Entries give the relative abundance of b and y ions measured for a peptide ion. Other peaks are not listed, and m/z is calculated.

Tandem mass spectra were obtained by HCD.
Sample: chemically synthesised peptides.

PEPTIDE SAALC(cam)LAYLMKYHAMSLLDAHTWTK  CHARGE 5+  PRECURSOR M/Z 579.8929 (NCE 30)
147.113 27 y1
159.076 100 b2
230.114 53 b3
248.160 16 y2
336.677 18 y5 2+
372.195 44 y6 2+
486.251 15 y8 2+
503.228 11 b5
535.287 26 y4
542.793 10 y9 2+
558.608 12 y14 3+
601.307 12 y15 3+
644.987 22 y16 3+
651.829 13 y11 2+
672.346 15 y5
682.682 29 y17 3+
687.348 12 y12 2+
687.349 12 b7
737.036 47 y18 3+
743.383 15 y6
755.877 18 y13 2+
760.715 77 y19 3+
798.410 35 y20 3+
837.409 14 y14 2+
851.753 30 y21 3+
858.410 37 y7
901.456 16 y15 2+
966.977 19 y16 2+
971.495 24 y8
1105.050 13 y18 2+
1140.569 14 y19 2+
1171.611 16 y10

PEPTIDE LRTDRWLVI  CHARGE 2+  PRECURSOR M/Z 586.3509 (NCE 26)
132.102 15 y1
231.170 13 y2
471.269 15 b7 2+
486.267 32 b4
520.804 29 b8 2+
529.809 100 y8 2+
530.334 34 y4
686.435 25 y5
902.509 21 y7

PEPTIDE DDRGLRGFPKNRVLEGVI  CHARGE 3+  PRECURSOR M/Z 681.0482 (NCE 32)
132.102 100 y1
231.170 23 y2
357.188 59 b6 2+
385.699 24 b7 2+
387.162 22 b3
459.233 35 b8 2+
507.759 8 b9 2+
557.268 7 b5
562.843 12 y10 2+
571.807 17 b10 2+
706.879 15 b12 2+
827.991 46 y15 2+
899.531 10 y8
905.987 11 b16 2+
955.521 11 b17 2+
1124.679 22 y10
1271.747 9 y11

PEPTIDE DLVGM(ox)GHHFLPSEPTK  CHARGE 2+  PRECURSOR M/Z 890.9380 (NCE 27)
147.113 11 y1
229.118 9 b2
248.160 7 y2
328.187 4 b3
345.213 94 y3
474.256 6 y4
532.244 3 b5
561.288 6 y5
562.271 2 b10 2+
596.809 2 y10 2+
658.341 100 y6
698.838 6 y12 2+
718.835 8 b13 2+
726.324 12 b7
727.348 37 y13 2+
767.361 3 b14 2+
771.425 19 y7
776.882 25 y14 2+
817.885 4 b15 2+
833.424 32 y15 2+
863.383 12 b8
918.493 19 y8
1010.451 18 b9
1055.552 24 y9
1123.535 51 b10
1192.611 7 y10
1220.588 2 b11
1249.632 13 y11
1307.620 3 b12
1436.663 29 b13
1453.689 8 y13

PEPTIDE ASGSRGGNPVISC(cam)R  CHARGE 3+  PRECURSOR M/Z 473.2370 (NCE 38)
159.076 6 b2
175.119 22 y1
335.150 5 y2
344.162 2 b8 2+
366.197 2 y6 2+
392.688 6 b9 2+
422.182 31 y3
459.231 2 b5
516.253 1 b6
535.266 100 y4
573.274 2 b7
601.807 1 y11 2+
630.317 15 y12 2+
634.334 13 y5
673.833 15 y13 2+
687.317 92 b8
731.387 9 y6
883.438 2 b10
959.473 2 y9

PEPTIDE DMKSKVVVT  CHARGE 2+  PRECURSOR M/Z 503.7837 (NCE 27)
120.066 62 y1
219.134 58 y2
247.075 21 b2
345.186 6 b6 2+
380.750 21 y7 2+
394.720 40 b7 2+
444.255 100 b8 2+
446.270 96 y8 2+
590.297 15 b5
632.398 45 y6
689.365 34 b6
760.493 39 y7
788.433 85 b7
887.502 32 b8

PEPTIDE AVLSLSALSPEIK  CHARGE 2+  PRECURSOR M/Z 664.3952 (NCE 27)
147.113 7 y1
171.113 33 b2
260.197 9 y2
284.197 21 b3
371.229 26 b4
479.284 5 y9 2+
484.313 12 b5
486.292 35 y4
571.345 4 b6
573.324 38 y5
579.342 8 y11 2+
642.382 5 b7
686.408 32 y6
755.466 11 b8
757.445 35 y7
842.498 3 b9
844.477 100 y8
957.562 35 y9
1044.594 48 y10
1157.678 24 y11

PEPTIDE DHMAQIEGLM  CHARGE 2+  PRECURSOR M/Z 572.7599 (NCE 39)
150.058 88 y1
253.093 69 b2
263.142 15 y2
292.118 5 b5 2+
320.164 1 y3
348.660 1 b6 2+
384.134 68 b3
413.182 1 b7 2+
455.171 54 b4
583.229 100 b5
696.313 32 b6
825.356 8 b7
882.377 25 b8
995.461 2 b9

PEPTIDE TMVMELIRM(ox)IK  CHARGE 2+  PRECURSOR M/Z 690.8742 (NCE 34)
147.113 14 y1
233.095 100 b2
260.197 4 y2
332.164 35 b3
407.232 4 y3
463.204 3 b4
487.762 6 b8 2+
525.296 13 y8 2+
561.279 3 b9 2+
563.333 11 y4
574.830 30 y9 2+
592.247 5 b5
640.350 9 y10 2+
676.417 12 y5
705.331 3 b6
789.502 17 y6
918.544 26 y7
974.516 7 b8
1049.585 49 y8
1121.552 5 b9
1148.653 31 y9
1234.636 5 b10

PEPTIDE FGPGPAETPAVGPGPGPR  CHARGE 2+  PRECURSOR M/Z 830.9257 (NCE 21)
359.171 6 b4
426.246 1 y4
456.224 1 b5
527.261 6 b6
580.320 3 y6
637.342 11 y7
651.844 9 y14 2+
656.304 9 b7
728.881 100 y16 2+
736.410 1 y8
807.447 1 y9
904.500 24 y10
925.441 2 b10
1005.548 11 y11
1024.510 6 b11
1081.531 1 b12
1134.590 5 y12
1302.680 6 y14
1359.702 2 y15

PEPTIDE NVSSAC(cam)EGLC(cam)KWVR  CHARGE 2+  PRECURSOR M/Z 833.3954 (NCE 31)
175.119 21 y1
214.119 65 b2
274.187 11 y2
301.151 14 b3
388.183 2 b4
459.220 4 b5
459.753 1 y7 2+
460.267 27 y3
524.274 2 y8 2+
588.362 13 y4
604.289 19 y9 2+
619.250 3 b6
639.808 22 y10 2+
683.324 28 y11 2+
726.840 100 y12 2+
748.392 30 y5
776.374 18 y13 2+
861.476 9 y6
918.498 72 y7
1047.540 40 y8
1207.571 64 y9
1278.608 36 y10
1365.640 37 y11
1452.672 68 y12

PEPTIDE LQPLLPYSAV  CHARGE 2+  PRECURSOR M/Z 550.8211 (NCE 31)
118.086 39 y1
189.123 52 y2
242.150 90 b2
276.155 10 y3
339.203 11 b3
452.287 27 b4
536.271 96 y5
565.371 100 b5
649.356 14 y6
662.424 9 b6
859.492 11 y8
912.519 9 b8